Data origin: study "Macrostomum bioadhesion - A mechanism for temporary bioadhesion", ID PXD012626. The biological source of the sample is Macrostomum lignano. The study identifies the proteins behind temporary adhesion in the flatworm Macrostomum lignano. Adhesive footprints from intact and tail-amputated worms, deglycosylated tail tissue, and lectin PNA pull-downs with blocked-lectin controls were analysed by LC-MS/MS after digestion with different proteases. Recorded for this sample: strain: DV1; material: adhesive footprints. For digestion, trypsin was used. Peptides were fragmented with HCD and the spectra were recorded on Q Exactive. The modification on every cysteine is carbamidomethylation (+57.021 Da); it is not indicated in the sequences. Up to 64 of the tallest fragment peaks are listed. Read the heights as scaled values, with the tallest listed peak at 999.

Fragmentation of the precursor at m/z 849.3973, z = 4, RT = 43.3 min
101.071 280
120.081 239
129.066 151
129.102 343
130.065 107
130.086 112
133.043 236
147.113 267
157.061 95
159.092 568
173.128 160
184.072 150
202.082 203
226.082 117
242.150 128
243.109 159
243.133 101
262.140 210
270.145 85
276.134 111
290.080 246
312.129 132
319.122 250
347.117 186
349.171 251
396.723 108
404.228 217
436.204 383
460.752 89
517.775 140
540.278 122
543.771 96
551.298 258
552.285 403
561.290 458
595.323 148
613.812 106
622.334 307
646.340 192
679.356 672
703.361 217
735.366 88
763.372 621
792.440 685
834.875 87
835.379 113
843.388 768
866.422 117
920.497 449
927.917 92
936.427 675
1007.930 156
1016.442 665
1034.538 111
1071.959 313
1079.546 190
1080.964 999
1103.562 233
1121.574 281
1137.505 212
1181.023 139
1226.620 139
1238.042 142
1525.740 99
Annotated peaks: {"Q immonium": 101.071, "F immonium": 120.081, "int. AG": 129.066, "y1-H2O": 129.102, "y1-NH3": 130.086, "C(cam) immonium": 133.043, "y1": 147.113, "W immonium": 159.092, "int. NS-H2O": 184.072, "int. NS": 202.082, "int. LQ": 242.150, "int. QN": 243.109, "int. IE": 243.133, "y2": 262.140, "int. QF": 276.134, "int. EC": 290.080, "int. CW-CO": 319.122, "int. CW": 347.117, "y3": 349.171, "b8 2+": 396.723, "b4": 404.228, "y4": 436.204, "b9 2+": 460.752, "b10 2+": 517.775, "y10 2+": 540.278, "b5": 551.298, "b11-H2O 2+": 552.285, "b11 2+": 561.290, "y11 2+": 613.812, "b6": 622.334, "y6": 646.340, "b7": 679.356, "y7": 703.361, "y14 2+": 763.372, "b8": 792.440, "y15-NH3 2+": 834.875, "y15-NH3 2+ 13C": 835.379, "y15 2+": 843.388, "y8": 866.422, "b9": 920.497, "y16-NH3 2+": 927.917, "y16 2+": 936.427, "y17-NH3 2+": 1007.930, "y17 2+": 1016.442, "b10": 1034.538, "y18-H2O 2+": 1071.959, "y10": 1079.546, "y18 2+": 1080.964, "b11-H2O": 1103.562, "b11": 1121.574, "y19 2+": 1137.505, "y20 2+": 1181.023, "y11": 1226.620, "y21 2+": 1238.042, "y14": 1525.740}
Top candidate: KGFAFAGLQNSIECWCGNQFGRYGPLSSDK
Assignment confidence: confident, 99%
Could also be: -
Modifications: only the fixed ones; Molecular formula: C150H220N42O45S2; Theoretical neutral mass: 3393.5659 Da; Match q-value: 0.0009; Neutral mass: 3393.560 Da; Residues whose order the peaks leave open: K1-A4, G17-Q19, G21-R22, P25-L26